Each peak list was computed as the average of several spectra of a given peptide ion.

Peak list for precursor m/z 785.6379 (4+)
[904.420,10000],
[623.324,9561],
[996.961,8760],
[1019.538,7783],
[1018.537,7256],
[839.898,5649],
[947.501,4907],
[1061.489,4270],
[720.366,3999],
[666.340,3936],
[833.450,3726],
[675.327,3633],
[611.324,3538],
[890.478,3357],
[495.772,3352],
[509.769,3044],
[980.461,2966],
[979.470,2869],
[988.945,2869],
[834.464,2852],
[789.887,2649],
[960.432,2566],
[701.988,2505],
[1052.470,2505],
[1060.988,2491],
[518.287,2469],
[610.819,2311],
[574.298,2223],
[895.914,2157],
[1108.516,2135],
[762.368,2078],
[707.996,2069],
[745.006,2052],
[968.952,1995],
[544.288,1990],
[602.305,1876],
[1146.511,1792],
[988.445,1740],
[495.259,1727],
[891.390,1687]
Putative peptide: IMIHQPLGGAQ[Deamidated]GQETDLEIQANEMLHHK
P(correct): 70%
Runners-up: IMIHQPLGGAQGQ[Deamidated]ETDLEIQANEMLHHK, 20%
Positional isomers that this scan does not fully resolve.
Assigned peaks (top candidate): 495.259 (b4); 509.769 (b10²⁺); 574.298 (b11²⁺); 602.305 (y10-NH3²⁺); 610.819 (y10²⁺); 623.324 (b5); 666.340 (y11-H2O²⁺); 675.327 (y11²⁺); 707.996 (y18³⁺); 720.366 (b6); 833.450 (b7); 834.464 (b7 isotope); 839.898 (y14²⁺); 890.478 (b8); 891.390 (y7-NH3); 895.914 (b17²⁺); 904.420 (y15²⁺); 947.501 (b9); 960.432 (b18²⁺); 979.470 (y8); 980.461 (y8 isotope); 988.445 (y17-NH3²⁺); 988.945 (y17-NH3²⁺ isotope); 996.961 (y17²⁺); 1018.537 (b10); 1019.538 (b10 isotope); 1052.470 (y18-H2O²⁺); 1061.489 (y18²⁺)

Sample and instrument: The sample originates from Zea mays. Fragmentation technique: CID.